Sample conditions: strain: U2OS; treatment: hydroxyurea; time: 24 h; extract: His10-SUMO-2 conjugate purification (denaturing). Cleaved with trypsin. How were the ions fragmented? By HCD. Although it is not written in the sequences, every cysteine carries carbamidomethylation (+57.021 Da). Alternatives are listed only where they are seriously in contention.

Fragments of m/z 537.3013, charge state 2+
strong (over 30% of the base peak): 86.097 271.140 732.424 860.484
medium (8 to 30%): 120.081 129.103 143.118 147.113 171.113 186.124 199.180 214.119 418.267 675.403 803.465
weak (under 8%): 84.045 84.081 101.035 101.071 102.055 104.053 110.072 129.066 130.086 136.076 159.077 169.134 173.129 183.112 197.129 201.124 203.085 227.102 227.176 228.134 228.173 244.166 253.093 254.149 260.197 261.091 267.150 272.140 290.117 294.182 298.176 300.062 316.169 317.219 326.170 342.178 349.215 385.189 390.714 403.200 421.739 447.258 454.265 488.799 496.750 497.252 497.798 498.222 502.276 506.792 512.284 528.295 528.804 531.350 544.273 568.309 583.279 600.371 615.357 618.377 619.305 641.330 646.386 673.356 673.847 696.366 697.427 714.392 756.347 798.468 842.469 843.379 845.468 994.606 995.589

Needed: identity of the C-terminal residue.
K (lysine).

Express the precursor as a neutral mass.
By the relation M = (m/z − 1.00728) × 2, M is 1072.588 Da.

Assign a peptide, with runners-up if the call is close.
(+43.01)-GIGAGGSITGLK - 0.99

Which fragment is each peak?
86.097 → immonium L/I
271.140 → b3+
732.424 → y8+
860.484 → y10+
214.119 → b2+
803.465 → y9+
147.113 → y1+
129.103 → y1-H2O+
418.267 → y4+
675.403 → y7+
186.124 → a2+
143.118 → int. IG-CO
171.113 → int. IG
317.219 → y3+
130.086 → y1-NH3+
84.081 → immonium K-NH3
342.178 → b4+
201.124 → int. SI
129.066 → int. GA
173.129 → int. SI-CO
101.071 → int. GA-CO
618.377 → y6+
528.295 → parent-H2O++
183.112 → int. SI-H2O
531.350 → y5+
260.197 → y2+
159.077 → int. TG
600.371 → y6-H2O+
842.469 → y10-H2O+
421.739 → y10-H2O++
101.035 → b1+

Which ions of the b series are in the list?
b1, b2, b3 and b4.